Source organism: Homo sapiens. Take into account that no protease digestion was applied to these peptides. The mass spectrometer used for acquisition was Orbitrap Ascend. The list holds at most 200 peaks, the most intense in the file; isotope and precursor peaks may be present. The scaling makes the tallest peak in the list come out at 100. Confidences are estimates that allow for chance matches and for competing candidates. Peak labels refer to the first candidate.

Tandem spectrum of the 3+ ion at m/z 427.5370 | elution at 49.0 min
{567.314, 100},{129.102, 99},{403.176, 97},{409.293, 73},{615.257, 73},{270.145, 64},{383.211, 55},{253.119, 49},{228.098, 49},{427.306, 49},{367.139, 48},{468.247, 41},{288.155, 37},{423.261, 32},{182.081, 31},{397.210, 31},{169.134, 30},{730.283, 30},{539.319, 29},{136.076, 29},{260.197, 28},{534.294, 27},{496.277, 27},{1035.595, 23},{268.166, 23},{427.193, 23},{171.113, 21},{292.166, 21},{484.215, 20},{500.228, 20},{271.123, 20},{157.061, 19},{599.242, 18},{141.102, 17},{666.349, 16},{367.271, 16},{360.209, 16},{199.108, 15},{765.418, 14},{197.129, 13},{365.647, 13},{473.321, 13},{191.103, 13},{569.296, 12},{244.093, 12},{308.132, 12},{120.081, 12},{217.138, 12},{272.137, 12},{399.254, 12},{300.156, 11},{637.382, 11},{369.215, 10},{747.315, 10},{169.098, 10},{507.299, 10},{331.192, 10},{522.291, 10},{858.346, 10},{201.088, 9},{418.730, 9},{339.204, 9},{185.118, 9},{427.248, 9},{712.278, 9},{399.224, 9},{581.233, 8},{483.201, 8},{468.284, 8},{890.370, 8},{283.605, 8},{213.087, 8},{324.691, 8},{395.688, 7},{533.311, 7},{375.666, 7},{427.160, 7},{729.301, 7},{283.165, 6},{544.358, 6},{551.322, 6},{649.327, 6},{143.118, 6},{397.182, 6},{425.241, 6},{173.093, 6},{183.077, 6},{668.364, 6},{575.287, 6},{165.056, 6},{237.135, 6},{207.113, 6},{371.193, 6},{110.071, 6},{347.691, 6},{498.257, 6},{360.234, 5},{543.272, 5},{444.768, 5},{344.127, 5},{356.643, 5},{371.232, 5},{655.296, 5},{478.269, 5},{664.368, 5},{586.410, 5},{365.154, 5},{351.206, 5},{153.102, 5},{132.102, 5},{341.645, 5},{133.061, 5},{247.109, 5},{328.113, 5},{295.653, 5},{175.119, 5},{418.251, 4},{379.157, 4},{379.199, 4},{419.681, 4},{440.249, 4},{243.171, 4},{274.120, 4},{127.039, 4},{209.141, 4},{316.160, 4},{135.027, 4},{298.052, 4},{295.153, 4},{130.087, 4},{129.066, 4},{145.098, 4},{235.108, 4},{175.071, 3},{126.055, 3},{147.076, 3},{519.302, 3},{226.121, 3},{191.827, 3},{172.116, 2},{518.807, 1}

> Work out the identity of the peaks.
132.102 [y(1) +L] | 260.197 [y(2) +K] | 423.261 [y(3) +Y] | 551.322 [y(4) +Q] | 666.349 [y(5) +D] | 575.287 [y(9)++] | 288.155 [b(2) +MR] | 403.176 [b(3) +D] | 500.228 [b(4) +P] | 615.257 [b(5) +D] | 308.132 [b(5)++] | 730.283 [b(6) +D] | 365.647 [b(6)++] | 858.346 [b(7) +Q] | 243.171 [y(2)-NH3] | 533.311 [y(4)-H2O] | 534.294 [y(4)-NH3] | 649.327 [y(5)-NH3] | 271.123 [b(2)-NH3] | 483.201 [b(4)-NH3] | 712.278 [b(6)-H2O] | 356.643 [b(6)-H2O++] | 328.113 [int DPD] | 484.215 [int RDPD] | 136.076 [Y immonium]

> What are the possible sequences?
MRDPDDQYKL [confident, 99%]

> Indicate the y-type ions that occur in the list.
y1, y2, y3, y4, y5 and y9.

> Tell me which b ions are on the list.
b2, b3, b4, b5, b6 and b7.

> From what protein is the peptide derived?
U6 snRNA-associated Sm-like protein LSm7 (LSM7, Q9UK45), residues 55 to 64.

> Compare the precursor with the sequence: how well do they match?
The error is +1.9 ppm, given a calculated m/z of 427.5362.